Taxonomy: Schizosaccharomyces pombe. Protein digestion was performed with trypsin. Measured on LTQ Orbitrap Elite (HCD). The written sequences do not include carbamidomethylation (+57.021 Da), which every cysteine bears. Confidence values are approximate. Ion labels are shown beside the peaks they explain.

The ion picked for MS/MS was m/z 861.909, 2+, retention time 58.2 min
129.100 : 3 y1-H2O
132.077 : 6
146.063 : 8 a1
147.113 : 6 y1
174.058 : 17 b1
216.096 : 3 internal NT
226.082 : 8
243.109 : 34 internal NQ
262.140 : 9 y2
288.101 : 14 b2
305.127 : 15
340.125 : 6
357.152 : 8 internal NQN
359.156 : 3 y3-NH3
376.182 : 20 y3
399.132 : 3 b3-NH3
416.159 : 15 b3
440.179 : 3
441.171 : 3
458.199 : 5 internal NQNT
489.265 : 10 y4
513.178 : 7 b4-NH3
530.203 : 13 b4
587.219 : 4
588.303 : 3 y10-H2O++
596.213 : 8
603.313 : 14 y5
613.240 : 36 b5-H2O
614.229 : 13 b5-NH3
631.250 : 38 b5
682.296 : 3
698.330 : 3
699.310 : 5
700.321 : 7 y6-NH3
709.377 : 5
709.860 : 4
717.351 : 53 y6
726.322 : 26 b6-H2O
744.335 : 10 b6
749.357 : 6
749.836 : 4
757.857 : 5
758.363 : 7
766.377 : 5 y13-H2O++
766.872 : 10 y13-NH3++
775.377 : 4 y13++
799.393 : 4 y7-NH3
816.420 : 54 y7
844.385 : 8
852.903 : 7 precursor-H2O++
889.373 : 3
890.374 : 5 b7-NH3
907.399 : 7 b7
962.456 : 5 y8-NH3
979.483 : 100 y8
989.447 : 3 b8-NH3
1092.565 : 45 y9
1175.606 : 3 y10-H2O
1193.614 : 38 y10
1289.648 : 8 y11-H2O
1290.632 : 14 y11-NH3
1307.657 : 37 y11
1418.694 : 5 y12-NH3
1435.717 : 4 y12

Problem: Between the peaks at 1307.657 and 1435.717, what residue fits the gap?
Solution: They sit 128.060 apart, and that matches glutamine (Q) (residue mass 128.059).

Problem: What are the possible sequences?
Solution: [+42.0106]-MNQNTLYVNNLNDK
Match confidence: 0.99
Lower-ranked matches: none close

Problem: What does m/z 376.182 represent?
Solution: m/z 376.182, ion y3, the last 3 residues (NDK), charge 1+.

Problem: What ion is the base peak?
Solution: Assignment for m/z 979.483: y8, i.e. the last 8 residues (YVNNLNDK), charge 1+.